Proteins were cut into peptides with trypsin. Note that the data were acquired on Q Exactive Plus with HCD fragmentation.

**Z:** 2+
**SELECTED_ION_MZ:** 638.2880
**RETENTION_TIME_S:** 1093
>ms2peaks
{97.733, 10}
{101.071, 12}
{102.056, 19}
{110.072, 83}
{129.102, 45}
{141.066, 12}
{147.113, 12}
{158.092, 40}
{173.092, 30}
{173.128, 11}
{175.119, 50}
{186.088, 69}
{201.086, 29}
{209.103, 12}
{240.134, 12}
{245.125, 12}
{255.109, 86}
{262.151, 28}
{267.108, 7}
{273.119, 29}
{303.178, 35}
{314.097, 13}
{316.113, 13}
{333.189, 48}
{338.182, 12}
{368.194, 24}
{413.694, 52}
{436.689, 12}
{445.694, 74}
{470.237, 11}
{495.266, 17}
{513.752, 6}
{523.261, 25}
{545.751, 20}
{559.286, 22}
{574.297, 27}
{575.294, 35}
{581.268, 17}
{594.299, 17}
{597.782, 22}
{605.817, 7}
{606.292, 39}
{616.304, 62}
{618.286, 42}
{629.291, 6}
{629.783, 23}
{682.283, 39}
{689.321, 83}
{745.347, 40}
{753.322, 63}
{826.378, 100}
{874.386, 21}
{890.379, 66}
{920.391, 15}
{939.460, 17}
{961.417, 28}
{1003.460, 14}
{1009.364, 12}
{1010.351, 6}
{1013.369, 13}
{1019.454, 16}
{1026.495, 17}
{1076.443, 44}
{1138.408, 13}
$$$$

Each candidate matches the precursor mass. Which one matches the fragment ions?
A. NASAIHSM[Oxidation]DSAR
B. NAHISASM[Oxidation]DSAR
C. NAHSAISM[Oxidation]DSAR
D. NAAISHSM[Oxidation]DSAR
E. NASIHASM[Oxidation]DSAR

Candidate E: NASIHASM[Oxidation]DSAR.

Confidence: 0.99
Peak annotations: 110.072 H immonium, 158.092 a2, 175.119 y1, 186.088 b2, 209.103 int HA, 245.125 a3, 255.109 b3-18, 273.119 b3, 333.189 y3, 338.182 int SIH, 368.194 b4-18, 413.694 y8-64^2, 436.689 y8-18^2, 445.694 y8^2, 495.266 a5, 513.752 y10-64^2, 523.261 b5, 545.751 y10^2, 581.268 y11^2, 594.299 b6, 606.292 precursor-64^2, 618.286 y6-64, 629.291 precursor-18^2, 629.783 precursor-17^2, 682.283 y6, 689.321 y7-64, 753.322 y7, 826.378 y8-64, 890.379 y8, 939.460 y9-64, 1003.460 y9, 1026.495 y10-64